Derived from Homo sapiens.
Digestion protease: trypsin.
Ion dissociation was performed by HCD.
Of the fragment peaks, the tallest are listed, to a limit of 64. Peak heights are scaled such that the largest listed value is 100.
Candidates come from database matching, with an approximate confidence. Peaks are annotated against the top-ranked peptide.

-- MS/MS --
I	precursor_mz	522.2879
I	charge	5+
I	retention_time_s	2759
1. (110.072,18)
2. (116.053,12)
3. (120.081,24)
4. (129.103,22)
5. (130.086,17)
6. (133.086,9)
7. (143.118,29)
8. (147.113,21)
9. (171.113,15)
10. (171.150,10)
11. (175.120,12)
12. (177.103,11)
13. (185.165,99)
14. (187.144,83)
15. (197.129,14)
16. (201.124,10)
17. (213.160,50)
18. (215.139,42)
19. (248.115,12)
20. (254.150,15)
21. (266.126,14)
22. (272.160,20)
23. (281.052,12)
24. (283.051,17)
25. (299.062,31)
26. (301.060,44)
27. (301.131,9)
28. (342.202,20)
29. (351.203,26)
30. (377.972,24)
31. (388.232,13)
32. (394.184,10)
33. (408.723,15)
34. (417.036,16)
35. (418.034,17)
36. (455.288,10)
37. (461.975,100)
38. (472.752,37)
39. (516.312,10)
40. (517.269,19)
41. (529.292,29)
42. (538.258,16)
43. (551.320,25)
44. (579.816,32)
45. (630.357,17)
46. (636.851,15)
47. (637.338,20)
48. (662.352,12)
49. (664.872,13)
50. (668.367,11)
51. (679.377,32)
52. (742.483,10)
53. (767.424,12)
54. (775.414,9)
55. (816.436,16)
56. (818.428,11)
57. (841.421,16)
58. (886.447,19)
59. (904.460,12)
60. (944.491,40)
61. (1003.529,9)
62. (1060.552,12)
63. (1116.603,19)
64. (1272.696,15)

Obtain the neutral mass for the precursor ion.
Applying (m/z − 1.00728) × 5 yields 2606.403 Da.

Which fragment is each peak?
* 110.072 = H immonium
* 120.081 = F immonium
* 129.103 = y_1-H2O
* 130.086 = y_1-NH3
* 147.113 = y_1
* 185.165 = a_2
* 213.160 = b_2
* 254.150 = internal-GIT-H2O
* 266.126 = internal-GAH
* 272.160 = internal-GIT
* 342.202 = b_3
* 351.203 = y_3
* 394.184 = internal-GAHQ
* 408.723 = y_7 2+
* 455.288 = b_4
* 472.752 = y_9 2+
* 529.292 = y_10 2+
* 551.320 = y_5
* 579.816 = y_11 2+
* 662.352 = y_6-NH3
* 664.872 = y_13 2+
* 679.377 = y_6
* 816.436 = y_7
* 944.491 = y_9
* 1116.603 = b_11-CH4SO
* 1272.696 = b_13-CH4SO

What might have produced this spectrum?
LVEIVGM(ox)HDLGVGITLGAHQSIGFK (very high)